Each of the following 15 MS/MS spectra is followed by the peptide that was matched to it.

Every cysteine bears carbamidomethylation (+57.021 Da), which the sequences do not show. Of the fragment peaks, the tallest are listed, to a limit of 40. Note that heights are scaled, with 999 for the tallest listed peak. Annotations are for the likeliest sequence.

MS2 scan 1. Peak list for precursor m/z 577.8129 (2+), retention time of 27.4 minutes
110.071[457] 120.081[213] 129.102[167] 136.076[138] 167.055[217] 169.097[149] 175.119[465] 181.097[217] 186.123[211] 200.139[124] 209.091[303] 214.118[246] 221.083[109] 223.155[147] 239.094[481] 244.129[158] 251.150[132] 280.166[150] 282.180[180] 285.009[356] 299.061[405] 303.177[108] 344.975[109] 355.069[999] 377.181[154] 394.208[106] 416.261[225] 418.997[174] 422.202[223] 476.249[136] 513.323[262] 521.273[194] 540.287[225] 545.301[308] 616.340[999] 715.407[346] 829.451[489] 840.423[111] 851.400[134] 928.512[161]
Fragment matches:
175.119 y1
209.091 b2-H2O
303.177 y2
416.261 y3
422.202 b4-H2O
521.273 b5-H2O
545.301 y4
616.340 y5
715.407 y6
829.451 y7
928.512 y8
ID: EPVNVAELQR
Probability correct: 99%
Matched intensity: 36%

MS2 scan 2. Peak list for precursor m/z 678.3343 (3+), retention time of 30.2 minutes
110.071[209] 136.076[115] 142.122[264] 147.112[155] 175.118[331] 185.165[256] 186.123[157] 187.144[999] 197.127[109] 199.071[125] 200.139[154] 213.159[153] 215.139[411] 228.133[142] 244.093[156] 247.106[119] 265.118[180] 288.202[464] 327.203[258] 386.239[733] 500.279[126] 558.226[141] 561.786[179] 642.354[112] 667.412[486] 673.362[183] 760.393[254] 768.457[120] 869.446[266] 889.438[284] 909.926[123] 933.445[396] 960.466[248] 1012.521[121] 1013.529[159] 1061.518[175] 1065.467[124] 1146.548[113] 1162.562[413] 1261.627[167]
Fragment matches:
110.071 Imm-H
175.118 y1
187.144 a2
197.127 b2-H2O
215.139 b2
288.202 y2
673.362 y6
760.393 y7
889.438 y8
909.926 y17^2+
960.466 y9
1061.518 y10
1162.562 y11
1261.627 y12
ID: LTSEGFHVTTAESGQEALR
Probability correct: 99%
Matched intensity: 45%

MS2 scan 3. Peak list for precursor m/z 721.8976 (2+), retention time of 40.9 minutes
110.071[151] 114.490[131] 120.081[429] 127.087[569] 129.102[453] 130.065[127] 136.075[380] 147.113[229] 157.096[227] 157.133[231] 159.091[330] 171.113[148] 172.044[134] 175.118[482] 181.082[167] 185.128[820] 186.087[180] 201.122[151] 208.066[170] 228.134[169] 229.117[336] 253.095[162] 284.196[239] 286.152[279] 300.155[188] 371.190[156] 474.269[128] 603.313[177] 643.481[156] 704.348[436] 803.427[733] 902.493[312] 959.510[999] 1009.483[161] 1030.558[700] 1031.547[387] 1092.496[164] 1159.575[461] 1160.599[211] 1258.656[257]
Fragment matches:
129.102 internal-GV-CO
157.096 internal-GV
157.133 a2
171.113 internal-AV
175.118 y1
185.128 b2
201.122 internal-VT
228.134 internal-AGV
229.117 internal-VE
284.196 b3
286.152 y2-H2O
300.155 internal-AVE
371.190 internal-AVEA
474.269 y4
603.313 y5
704.348 y6
803.427 y7
902.493 y8
959.510 y9
1030.558 y10
1159.575 y11
1258.656 y12
ID: LAVEAGVVTEAVER
Probability correct: 99%
Matched intensity: 66%

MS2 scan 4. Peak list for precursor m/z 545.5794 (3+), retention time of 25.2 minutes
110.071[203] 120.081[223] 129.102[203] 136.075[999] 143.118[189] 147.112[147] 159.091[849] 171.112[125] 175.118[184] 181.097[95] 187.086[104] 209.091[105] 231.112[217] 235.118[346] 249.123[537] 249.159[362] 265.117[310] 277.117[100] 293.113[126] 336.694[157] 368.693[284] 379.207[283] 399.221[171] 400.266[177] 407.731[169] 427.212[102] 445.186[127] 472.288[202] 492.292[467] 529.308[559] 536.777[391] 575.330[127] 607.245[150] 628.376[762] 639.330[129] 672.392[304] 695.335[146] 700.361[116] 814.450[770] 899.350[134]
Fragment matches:
110.071 Imm-H
120.081 Imm-F
136.075 Imm-Y
175.118 y1
265.117 a2
293.113 b2
336.694 y6-CH4SO^2+
368.693 y6^2+
379.207 y3
492.292 y4
575.330 y5-CH4SO
607.245 internal-PHEEN
639.330 y5
899.350 b7
ID: YEPHEENPM[+15.9949]LGFR
Probability correct: 99%
Matched intensity: 34%

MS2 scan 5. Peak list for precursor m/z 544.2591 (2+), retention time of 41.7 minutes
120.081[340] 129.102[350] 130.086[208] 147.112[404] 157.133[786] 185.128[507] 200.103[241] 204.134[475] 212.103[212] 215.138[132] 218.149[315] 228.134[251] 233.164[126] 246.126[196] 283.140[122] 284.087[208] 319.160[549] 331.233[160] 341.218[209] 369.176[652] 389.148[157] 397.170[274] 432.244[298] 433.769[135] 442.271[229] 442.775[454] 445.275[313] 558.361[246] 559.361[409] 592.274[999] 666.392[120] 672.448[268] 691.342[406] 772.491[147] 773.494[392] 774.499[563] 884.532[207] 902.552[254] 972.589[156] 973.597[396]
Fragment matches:
129.102 y1-H2O
130.086 y1-NH3
147.112 y1
204.134 y2
284.087 b3
319.160 y3
369.176 a4
389.148 internal-CLD
397.170 b4
432.244 y4
592.274 y5
691.342 y6
ID: [-17.0265]-QGDLVCLDGK
Probability correct: 99%
Matched intensity: 39%

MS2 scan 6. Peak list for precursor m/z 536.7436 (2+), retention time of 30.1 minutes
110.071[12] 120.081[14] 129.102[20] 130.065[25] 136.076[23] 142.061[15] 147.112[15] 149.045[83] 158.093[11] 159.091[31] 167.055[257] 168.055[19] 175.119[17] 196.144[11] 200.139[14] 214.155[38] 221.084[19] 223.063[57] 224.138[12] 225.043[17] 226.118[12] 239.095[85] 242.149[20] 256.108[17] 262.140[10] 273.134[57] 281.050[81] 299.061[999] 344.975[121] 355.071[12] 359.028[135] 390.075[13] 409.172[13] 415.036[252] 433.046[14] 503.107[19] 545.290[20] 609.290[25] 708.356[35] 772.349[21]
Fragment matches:
129.102 y1-H2O
136.076 Imm-Y
147.112 y1
159.091 Imm-W
262.140 y2
273.134 a2
409.172 y3
545.290 y5-CH4SO
609.290 y5
708.356 y6-CH4SO
772.349 y6
ID: NWYSLM[+15.9949]DK
Probability correct: 90%
Matched intensity: 10%

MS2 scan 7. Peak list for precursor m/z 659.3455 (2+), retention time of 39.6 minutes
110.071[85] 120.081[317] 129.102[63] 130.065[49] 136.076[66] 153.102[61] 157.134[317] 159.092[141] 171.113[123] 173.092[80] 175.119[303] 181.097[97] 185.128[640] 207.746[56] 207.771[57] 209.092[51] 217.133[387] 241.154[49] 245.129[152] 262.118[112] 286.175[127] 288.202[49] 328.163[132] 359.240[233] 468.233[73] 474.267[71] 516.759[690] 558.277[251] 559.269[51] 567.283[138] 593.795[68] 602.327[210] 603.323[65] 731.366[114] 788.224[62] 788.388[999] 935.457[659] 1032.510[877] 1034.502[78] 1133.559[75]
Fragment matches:
120.081 Imm-F
157.134 a2
173.092 internal-AT
175.119 y1
185.128 b2
217.133 internal-PF-CO
245.129 internal-PF
286.175 b3
288.202 y2
359.240 y3
468.233 y8^2+
474.267 y4
516.759 y9^2+
558.277 y10-H2O^2+
567.283 y10^2+
593.795 y11-H2O^2+
602.327 y5
731.366 y6
788.388 y7
935.457 y8
1032.510 y9
1133.559 y10
ID: LATPFGEQDALR
Probability correct: 99%
Matched intensity: 83%

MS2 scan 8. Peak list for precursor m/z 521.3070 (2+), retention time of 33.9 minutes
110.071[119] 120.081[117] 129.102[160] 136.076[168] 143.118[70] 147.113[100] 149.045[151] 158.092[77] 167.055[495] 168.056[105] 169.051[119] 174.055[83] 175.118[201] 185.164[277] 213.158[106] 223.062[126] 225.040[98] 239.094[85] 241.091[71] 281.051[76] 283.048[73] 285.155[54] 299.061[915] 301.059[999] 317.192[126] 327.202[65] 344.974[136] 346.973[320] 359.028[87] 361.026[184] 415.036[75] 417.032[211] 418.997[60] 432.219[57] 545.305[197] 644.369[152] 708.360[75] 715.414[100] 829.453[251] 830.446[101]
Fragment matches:
158.092 y1-NH3
175.118 y1
185.164 a2
213.158 b2
285.155 internal-NAV
317.192 y3
327.202 b3
432.219 y4
545.305 y5
644.369 y6
715.414 y7
829.453 y8
ID: VLNAVLDAAR
Probability correct: 99%
Matched intensity: 24%

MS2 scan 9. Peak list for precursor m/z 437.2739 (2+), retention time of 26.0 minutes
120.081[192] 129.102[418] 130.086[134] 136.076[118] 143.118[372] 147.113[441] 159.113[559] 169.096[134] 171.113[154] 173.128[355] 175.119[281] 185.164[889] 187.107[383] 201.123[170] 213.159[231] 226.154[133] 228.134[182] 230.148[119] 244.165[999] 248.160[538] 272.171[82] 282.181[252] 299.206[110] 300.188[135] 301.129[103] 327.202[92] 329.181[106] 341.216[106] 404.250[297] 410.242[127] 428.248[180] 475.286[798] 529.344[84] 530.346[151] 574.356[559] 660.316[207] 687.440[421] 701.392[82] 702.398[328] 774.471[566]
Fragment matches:
129.102 y1-H2O
130.086 y1-NH3
143.118 internal-VA-CO
147.113 y1
159.113 a2
169.096 b2-H2O
171.113 internal-VA
173.128 internal-SL-CO
185.164 internal-LV-CO
187.107 b2
201.123 internal-SL
213.159 internal-LV
228.134 internal-VAG
230.148 y2-H2O
248.160 y2
282.181 b3-H2O
300.188 b3
327.202 internal-VAGV
329.181 internal-AGVT
341.216 internal-LVAG
404.250 y4
475.286 y5
574.356 y6
687.440 y7
774.471 y8
ID: VSLVAGVTK
Probability correct: 99%
Matched intensity: 73%

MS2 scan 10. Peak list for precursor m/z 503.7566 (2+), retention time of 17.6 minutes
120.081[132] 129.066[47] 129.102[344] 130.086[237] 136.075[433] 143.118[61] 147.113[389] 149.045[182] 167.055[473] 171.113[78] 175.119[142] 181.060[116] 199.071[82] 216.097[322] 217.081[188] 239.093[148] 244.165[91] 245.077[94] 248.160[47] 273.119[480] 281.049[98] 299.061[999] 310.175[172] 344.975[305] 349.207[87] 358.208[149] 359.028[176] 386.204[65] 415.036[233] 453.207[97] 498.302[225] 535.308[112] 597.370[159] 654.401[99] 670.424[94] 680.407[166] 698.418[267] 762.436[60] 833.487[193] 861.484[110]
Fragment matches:
129.102 y1-H2O
130.086 y1-NH3
147.113 y1
217.081 a2
245.077 b2
248.160 y2
349.207 y3
535.308 y5
762.436 y7
ID: DENLSVTTK
Probability correct: 99%
Matched intensity: 20%

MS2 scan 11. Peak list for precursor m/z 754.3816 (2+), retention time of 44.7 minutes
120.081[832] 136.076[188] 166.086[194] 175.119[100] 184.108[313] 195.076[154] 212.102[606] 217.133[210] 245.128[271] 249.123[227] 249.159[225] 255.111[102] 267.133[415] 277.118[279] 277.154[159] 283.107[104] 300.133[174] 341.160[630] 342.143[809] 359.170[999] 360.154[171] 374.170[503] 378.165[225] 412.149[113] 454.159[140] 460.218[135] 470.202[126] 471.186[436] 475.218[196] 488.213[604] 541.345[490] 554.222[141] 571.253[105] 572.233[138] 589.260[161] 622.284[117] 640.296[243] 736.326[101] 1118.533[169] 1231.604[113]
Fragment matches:
136.076 Imm-Y
175.119 y1
249.159 a2
277.154 b2
1118.533 y9
1231.604 y10
ID: IYINSELEEIER
Probability correct: 90%
Matched intensity: 8%

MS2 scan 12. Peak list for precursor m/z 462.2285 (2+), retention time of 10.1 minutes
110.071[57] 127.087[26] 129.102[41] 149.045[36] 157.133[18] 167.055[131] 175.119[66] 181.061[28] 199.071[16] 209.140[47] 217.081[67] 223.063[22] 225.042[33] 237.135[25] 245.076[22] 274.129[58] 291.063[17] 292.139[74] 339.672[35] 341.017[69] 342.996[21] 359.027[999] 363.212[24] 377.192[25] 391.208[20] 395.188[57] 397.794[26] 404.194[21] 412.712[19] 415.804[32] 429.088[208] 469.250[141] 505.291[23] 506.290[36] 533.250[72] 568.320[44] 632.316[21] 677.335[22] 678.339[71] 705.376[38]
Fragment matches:
110.071 Imm-H
127.087 a2
175.119 y1
274.129 b3-H2O
292.139 b3
363.212 a4
391.208 b4
469.250 y4-CH4SO
533.250 y4
568.320 y5-CH4SO
632.316 y5
705.376 y6-CH4SO
ID: GPHVPNM[+15.9949]R
Probability correct: 90%
Matched intensity: 23%

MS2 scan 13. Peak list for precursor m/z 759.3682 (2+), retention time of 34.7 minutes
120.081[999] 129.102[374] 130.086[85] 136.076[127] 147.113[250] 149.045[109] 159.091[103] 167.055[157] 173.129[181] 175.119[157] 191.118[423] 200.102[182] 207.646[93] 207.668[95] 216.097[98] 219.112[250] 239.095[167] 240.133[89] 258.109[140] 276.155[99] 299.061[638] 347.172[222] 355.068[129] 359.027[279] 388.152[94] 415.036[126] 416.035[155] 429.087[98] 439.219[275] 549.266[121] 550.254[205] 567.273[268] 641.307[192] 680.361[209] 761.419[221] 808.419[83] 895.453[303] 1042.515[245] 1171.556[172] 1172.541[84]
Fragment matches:
120.081 Imm-F
129.102 y1-H2O
130.086 y1-NH3
136.076 Imm-Y
147.113 y1
191.118 a2
200.102 internal-AQ
216.097 internal-SQ
219.112 b2
258.109 internal-QE
276.155 y2
347.172 b3
439.219 y3
549.266 y4-H2O
550.254 y4-NH3
567.273 y4
641.307 y10-H2O^2+
680.361 y5
808.419 y6
895.453 y7
1042.515 y8
1171.556 y9
ID: FAQEFSQIQYEK
Probability correct: 99%
Matched intensity: 64%

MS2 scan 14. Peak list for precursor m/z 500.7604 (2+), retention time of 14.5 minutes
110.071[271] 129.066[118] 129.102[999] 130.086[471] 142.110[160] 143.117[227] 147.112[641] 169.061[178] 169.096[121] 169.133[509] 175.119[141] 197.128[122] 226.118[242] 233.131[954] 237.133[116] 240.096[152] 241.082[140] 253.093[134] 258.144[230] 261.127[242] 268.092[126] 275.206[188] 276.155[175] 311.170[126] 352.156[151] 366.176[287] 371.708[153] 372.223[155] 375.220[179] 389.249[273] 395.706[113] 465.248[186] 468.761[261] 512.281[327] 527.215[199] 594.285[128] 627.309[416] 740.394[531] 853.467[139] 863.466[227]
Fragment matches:
110.071 Imm-H
129.102 y1-H2O
130.086 y1-NH3
147.112 y1
197.128 b2-CH4SO
233.131 a2
237.133 internal-HV
253.093 internal-DH
258.144 y2-H2O
261.127 b2
276.155 y2
366.176 internal-IDH
375.220 y3
465.248 internal-IDHV
468.761 precursor-CH4SO^2+
512.281 y4
627.309 y5
740.394 y6
ID: M[+15.9949]LIDHVEK
Probability correct: 99%
Matched intensity: 62%

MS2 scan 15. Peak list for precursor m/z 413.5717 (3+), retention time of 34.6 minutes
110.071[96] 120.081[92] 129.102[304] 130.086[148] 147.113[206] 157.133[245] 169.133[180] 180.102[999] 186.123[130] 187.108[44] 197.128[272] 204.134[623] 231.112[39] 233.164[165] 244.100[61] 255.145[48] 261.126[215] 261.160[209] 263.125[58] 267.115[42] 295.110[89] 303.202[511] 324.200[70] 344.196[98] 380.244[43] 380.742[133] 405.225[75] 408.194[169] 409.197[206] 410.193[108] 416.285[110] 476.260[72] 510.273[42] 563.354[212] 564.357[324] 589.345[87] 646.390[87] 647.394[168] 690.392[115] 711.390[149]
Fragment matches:
110.071 Imm-H
120.081 Imm-F
157.133 a2
255.145 y2-NH3
405.225 y7-H2O^2+
476.260 y4
589.345 y5
690.392 y6
ID: AILNHTLGFPR
Probability correct: 90%
Matched intensity: 12%

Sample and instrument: Digestion protease: trypsin. Precursors were fragmented using HCD; instrument: Q Exactive.